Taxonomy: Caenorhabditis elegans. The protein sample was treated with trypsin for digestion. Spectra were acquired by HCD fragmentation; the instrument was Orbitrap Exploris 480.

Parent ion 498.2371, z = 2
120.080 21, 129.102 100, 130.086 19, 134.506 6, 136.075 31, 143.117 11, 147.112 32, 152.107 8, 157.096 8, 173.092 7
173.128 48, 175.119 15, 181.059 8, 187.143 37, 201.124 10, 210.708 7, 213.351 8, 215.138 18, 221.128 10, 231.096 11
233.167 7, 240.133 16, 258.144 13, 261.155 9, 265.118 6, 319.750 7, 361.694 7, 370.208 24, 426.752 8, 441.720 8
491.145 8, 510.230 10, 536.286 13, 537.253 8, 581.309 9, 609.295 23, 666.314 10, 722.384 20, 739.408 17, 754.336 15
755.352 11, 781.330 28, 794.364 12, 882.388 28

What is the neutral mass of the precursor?
(m/z − 1.00728) × 2 = 994.460 Da.

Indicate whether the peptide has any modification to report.
No, none to report.

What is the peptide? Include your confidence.
LTDEFENK (0.98)

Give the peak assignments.
y1	147.112
y2	261.155
y5	666.314
y6	781.330
y7	882.388
b2	215.138
y1-H2O	129.102
y1-NH3	130.086
a2	187.143
immonium F	120.080

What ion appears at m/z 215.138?
At m/z 215.138: b2, corresponding to the first 2 residues (LT), charge 1+.

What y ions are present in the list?
y1, y2, y5, y6 and y7.

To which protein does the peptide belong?
phenylalanine--tRNA ligase (fars-2, G5ECI8), residues 406 to 413.

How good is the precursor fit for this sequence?
Theoretical m/z = 498.2376, thus error = -1.1 ppm.